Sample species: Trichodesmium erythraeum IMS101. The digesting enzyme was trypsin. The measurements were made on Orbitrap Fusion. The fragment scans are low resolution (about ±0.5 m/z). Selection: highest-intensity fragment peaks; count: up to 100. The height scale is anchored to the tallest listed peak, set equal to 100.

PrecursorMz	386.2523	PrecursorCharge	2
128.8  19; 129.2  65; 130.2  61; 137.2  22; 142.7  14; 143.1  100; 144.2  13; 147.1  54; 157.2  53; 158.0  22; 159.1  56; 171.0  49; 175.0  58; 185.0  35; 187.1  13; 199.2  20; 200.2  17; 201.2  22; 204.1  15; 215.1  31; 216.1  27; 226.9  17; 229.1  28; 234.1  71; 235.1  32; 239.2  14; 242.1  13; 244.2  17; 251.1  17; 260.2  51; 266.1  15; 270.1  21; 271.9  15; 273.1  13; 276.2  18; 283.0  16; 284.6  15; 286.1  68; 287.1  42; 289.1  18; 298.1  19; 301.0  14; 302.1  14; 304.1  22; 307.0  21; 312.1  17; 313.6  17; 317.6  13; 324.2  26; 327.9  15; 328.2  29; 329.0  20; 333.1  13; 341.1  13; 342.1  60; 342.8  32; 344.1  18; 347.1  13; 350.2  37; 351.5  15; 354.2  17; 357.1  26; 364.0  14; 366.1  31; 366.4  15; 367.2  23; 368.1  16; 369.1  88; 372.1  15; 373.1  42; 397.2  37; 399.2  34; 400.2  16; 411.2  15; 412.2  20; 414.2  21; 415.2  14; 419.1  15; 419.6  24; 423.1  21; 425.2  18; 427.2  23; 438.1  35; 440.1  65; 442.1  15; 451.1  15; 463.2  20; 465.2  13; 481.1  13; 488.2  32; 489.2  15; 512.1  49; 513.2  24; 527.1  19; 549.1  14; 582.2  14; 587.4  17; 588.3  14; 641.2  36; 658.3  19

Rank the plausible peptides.
LAVDLLK
Probability correct: 0.90
Also possible: AVIDLIK (prob. 0.10)
The evidence is split between these peptides.

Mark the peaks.
y1 = 147.1, y2 = 260.2, y3 = 373.1, y4 = 488.2, y5 = 587.4, y6 = 658.3, b2 = 185.0, b4 = 399.2, b5 = 512.1, b3-H2O = 266.1, a2 = 157.2